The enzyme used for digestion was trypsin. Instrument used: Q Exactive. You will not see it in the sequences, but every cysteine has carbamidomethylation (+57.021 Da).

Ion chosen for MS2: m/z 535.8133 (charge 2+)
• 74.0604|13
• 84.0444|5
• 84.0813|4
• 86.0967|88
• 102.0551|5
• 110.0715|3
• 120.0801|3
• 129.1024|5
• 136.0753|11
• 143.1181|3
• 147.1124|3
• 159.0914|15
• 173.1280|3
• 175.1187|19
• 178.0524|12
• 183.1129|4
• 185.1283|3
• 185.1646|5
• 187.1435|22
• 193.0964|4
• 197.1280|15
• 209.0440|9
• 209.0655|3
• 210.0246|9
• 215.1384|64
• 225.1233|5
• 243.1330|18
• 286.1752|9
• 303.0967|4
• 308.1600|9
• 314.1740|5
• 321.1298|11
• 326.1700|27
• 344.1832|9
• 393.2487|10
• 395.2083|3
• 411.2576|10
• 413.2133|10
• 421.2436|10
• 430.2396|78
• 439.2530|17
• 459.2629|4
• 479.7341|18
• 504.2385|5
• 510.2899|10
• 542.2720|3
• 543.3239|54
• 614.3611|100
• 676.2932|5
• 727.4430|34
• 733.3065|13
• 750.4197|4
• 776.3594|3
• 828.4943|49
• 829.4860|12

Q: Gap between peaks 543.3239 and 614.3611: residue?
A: The residue mass of alanine (A) is 71.0371, which matches the gap of 71.0372.

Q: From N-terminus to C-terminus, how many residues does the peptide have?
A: Residue count: 10.

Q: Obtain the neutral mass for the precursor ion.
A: (m/z − 1.00728) × 2 = 1069.612 Da.

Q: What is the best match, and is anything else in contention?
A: ELTLALPASR 99%

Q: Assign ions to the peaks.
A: {"614.3611": "y6", "86.0967": "Imm-L/I", "430.2396": "y4", "215.1384": "a2", "543.3239": "y5", "828.4943": "y8", "727.4430": "y7", "326.1700": "b3-H2O", "175.1187": "y1", "243.1330": "b2", "439.2530": "b4-H2O", "74.0604": "Imm-T", "413.2133": "y4-NH3", "510.2899": "b5-H2O", "286.1752": "TLA internal", "344.1832": "b3", "102.0551": "a1", "225.1233": "b2-H2O", "84.0444": "Imm-E-H2O", "185.1283": "LA internal"}

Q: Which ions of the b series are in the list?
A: b2 and b3.

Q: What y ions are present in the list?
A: y1, y4, y5, y6, y7 and y8.

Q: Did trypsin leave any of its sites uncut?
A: It has none.

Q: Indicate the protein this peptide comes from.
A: Aldose 1-epimerase (RAM_43300, A0A9R0P693), residues 168 to 177.